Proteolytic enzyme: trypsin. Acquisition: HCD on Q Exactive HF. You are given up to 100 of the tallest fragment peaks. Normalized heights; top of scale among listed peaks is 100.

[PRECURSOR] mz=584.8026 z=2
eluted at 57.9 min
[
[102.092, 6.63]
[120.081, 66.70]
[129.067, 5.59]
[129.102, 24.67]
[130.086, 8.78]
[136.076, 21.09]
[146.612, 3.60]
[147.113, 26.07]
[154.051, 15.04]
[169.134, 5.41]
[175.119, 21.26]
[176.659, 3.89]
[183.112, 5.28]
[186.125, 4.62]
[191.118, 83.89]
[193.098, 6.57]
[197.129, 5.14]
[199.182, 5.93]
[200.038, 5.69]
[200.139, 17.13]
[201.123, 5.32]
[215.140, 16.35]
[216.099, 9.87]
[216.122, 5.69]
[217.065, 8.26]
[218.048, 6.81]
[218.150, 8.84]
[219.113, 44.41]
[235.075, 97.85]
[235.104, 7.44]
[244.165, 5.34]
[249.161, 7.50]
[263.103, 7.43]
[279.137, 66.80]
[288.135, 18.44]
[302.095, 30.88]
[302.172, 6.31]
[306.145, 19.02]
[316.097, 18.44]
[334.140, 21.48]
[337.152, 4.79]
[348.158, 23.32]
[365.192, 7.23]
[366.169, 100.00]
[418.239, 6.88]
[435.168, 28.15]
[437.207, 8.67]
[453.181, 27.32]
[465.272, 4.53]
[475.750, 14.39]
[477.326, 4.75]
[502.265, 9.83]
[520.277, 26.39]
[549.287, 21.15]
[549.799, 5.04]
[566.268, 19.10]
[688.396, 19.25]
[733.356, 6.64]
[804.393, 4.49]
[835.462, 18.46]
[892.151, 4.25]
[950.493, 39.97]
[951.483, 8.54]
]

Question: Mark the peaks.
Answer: 147.113 (y_1); 218.150 (y_2); 688.396 (y_6); 835.462 (y_7); 418.239 (y_7(2+)); 950.493 (y_8); 475.750 (y_8(2+)); 549.287 (y_9(2+)); 219.113 (b_2); 334.140 (b_3); 129.102 (y_1-18); 130.086 (y_1-17); 200.139 (y_2-18); 201.123 (y_2-17); 191.118 (a_2); 306.145 (a_3); 120.081 (immonium F)

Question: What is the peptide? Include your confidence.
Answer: AFDFNDKIAK (confidence 99%)

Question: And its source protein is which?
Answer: Hemolysin (BSQ50_00710, A0A3Q8CBE1, Liquorilactobacillus nagelii), residues 215 to 224 (shared; other genes: 1).